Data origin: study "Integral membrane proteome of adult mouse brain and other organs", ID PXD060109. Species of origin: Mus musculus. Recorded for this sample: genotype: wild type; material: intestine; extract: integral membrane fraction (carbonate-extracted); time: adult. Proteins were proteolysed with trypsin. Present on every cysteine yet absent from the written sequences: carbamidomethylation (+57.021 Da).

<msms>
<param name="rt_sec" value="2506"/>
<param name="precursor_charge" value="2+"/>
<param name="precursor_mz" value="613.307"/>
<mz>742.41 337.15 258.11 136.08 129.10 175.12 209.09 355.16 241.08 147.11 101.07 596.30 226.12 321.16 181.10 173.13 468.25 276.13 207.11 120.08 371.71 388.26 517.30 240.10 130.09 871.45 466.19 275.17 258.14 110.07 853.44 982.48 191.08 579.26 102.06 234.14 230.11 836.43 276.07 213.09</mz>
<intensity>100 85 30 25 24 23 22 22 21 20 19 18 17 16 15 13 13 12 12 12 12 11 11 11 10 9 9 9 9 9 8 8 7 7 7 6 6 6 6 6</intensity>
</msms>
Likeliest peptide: EPQEPQELQK - 99%
Mods: none
Molecular formula: C52H84N14O20
Monoisotopic mass: 1224.5986 Da
Share of listed intensity explained: 69%
Backbone bonds with an ion: 6 of 9
From protein: Interferon alpha-inducible protein 27-like protein 2B (Ifi27l2b, Q8VC49)
Organism: Mus musculus
Order not shown by the fragments: E1-Q3, P5-Q6
Peak assignments: {"imm Q": 101.07, "a1": 102.06, "y1-H2O": 129.10, "y1-NH3": 130.09, "y1": 147.11, "b2-H2O": 209.09, "int PQ": 226.12, "int QE-CO": 230.11, "int QE-H2O": 240.10, "int QE": 258.11, "y2-NH3": 258.14, "y2": 275.17, "b3-H2O": 337.15, "b3": 355.16, "y6²⁺": 371.71, "y3": 388.26, "b4-H2O": 466.19, "int PQEL": 468.25, "y4": 517.30, "y6": 742.41, "y7-H2O": 853.44, "y7": 871.45, "y8-NH3": 982.48}